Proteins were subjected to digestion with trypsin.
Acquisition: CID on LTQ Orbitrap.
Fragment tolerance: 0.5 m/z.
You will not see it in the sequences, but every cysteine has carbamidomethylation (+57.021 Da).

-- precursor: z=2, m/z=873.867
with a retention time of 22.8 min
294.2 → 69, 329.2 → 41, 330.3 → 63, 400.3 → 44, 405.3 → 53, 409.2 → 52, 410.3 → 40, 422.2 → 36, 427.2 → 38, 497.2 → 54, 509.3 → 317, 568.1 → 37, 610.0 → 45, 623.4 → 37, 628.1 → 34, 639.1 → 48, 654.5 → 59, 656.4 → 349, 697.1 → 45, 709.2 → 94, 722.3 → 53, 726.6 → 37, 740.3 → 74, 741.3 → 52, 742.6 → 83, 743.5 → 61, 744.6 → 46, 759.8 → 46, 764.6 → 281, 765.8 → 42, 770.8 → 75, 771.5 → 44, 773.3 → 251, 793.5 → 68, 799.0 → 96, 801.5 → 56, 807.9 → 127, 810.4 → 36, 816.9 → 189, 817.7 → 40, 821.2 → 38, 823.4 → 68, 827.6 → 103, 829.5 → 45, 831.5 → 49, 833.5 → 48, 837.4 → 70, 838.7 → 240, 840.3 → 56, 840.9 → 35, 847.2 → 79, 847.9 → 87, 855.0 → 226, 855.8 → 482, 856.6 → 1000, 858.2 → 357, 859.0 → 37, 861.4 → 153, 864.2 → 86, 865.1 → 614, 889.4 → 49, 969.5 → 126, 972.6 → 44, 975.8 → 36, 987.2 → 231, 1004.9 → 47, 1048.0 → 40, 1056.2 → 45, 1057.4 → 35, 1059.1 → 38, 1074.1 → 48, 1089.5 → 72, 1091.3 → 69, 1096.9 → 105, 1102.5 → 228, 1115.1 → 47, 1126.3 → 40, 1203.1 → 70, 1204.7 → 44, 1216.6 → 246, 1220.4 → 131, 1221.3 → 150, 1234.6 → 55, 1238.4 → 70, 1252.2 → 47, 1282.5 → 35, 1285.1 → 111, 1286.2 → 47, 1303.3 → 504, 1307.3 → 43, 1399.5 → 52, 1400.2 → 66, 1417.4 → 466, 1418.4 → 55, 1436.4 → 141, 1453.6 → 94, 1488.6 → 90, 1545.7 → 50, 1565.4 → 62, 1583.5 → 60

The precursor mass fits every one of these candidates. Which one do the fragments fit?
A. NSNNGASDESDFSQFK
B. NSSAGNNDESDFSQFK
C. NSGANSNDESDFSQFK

The answer is C.

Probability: 99%
Fragment ions:
y2 294.2
y3 422.2
y4 509.3
b7-NH3 628.1
y5 656.4
y12(2+) 709.2
y6 771.5
y14(2+) 773.3
y15-H2O(2+) 807.9
y15(2+) 816.9
y7-H2O 840.3
y7 858.2
parent-H2O(2+) 865.1
b9 889.4
y8-H2O 969.5
y8 987.2
b11 1091.3
y9 1102.5
y10 1216.6
b12-H2O 1220.4
b12-NH3 1221.3
b12 1238.4
y11 1303.3
y12-H2O 1399.5
y12 1417.4
y12 13C 1418.4
b14-NH3 1436.4
b14 1453.6
y13 1488.6
b15-NH3 1583.5